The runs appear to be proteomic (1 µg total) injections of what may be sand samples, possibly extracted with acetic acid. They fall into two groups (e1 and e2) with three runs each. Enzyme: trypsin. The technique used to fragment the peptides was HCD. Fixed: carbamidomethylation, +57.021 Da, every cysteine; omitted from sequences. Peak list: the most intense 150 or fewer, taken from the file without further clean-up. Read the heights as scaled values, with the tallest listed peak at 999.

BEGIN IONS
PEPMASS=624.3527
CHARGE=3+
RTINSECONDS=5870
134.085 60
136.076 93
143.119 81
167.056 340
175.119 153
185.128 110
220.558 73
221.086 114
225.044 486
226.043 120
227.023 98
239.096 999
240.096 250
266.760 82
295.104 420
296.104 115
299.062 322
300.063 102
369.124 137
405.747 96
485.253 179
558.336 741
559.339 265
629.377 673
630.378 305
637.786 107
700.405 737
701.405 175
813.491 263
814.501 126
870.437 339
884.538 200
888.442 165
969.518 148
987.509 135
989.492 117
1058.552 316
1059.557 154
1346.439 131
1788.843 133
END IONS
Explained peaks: y1 at 175.119 | y5 at 558.336 | y6 at 629.377 | y7 at 700.405 | y8 at 813.491 | y9 at 884.538 | b9 at 888.442 | b10 at 987.509 | b11 at 1058.552 | b9-H2O at 870.437 | b10-H2O at 969.518 | AL internal at 185.128 | y5+i at 559.339 | y6+i at 630.378 | y7+i at 701.405 | y8+i at 814.501 | b11+i at 1059.557
Assignment: IPSFGIDGTVALAAGLNVR
Probability: 90%
Monoisotopic mass: 1870.0312 Da | Bonds covered: 7 of 18 | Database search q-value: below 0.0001 | Neutral mass: 1870.036 Da